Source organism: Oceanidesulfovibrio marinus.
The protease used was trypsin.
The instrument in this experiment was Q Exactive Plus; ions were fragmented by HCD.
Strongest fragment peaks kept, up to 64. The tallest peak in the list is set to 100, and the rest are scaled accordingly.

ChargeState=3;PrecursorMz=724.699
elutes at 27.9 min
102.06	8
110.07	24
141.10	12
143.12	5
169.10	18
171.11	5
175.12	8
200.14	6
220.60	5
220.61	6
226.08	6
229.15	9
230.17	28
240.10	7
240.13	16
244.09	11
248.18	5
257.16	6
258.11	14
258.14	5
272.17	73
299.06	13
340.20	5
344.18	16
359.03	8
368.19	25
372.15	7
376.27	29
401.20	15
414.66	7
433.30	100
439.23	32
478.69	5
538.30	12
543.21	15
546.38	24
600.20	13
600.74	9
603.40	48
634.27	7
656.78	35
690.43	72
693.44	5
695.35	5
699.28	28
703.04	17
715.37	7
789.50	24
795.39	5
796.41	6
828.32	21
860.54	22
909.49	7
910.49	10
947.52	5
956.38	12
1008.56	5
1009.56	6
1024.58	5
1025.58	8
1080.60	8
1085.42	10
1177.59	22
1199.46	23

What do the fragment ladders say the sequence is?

Precursor neutral mass is 2171.075 Da (m/z 724.699, charge state 3+).

From the C-terminus, the y series, with water plus one proton (19.018) as its origin:
y1 376.27: +357.25 = K(+229.16)
y2 433.30: +57.03 = G
y3 546.38: +113.08 = L/I
y4 603.40: +57.02 = G
y5 690.43: +87.03 = S
y6 789.50: +99.07 = V
y7 860.54: +71.04 = A
From the final y ion to the whole peptide (MH+): 1311.54 = residues left unassigned

With a proton (1.007) as the starting point, the b ladder from the N-terminus reads:
b? 699.28: +698.27 = residues left unassigned
b? 828.32: +129.04 = E
b? 956.38: +128.06 = Q
b? 1085.42: +129.04 = E
b? 1199.46: +114.04 = N

Between the cleavages of b 1199.46 and y 860.54, by the precursor mass: 113.09 = L/I

Combined: [698.27]EQENLAVSGLGK[TMT6plex]. These steps give only the mass of each gap. Leu and Ile weigh the same, so both are written L.

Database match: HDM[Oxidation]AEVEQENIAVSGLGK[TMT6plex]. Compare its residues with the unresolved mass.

HDM[Oxidation]AEV accounts for the 698.27 gap (calc. 698.269).
The whole peptide comes to 2171.073 Da, against 2171.075 measured.

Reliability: 0.98
Fragment ions: 102.06: Imm-E | 110.07: Imm-H | 143.12: internal AV-CO | 171.11: internal AV | 226.08: internal EN-H2O | 230.17: intact tag | 240.10: internal EQ-H2O | 240.13: internal AVS-H2O | 244.09: internal EN | 258.11: internal EQ | 258.14: internal AVS | 372.15: internal QEN | 376.27: y1 | 414.66: b7 2+ | 433.30: y2 | 478.69: b8 2+ | 543.21: b9 2+ | 546.38: y3 | 603.40: y4 | 656.78: b11 2+ | 690.43: y5 | 699.28: b6 | 789.50: y6 | 828.32: b7 | 860.54: y7 | 956.38: b8 | 1085.42: b9 | 1199.46: b10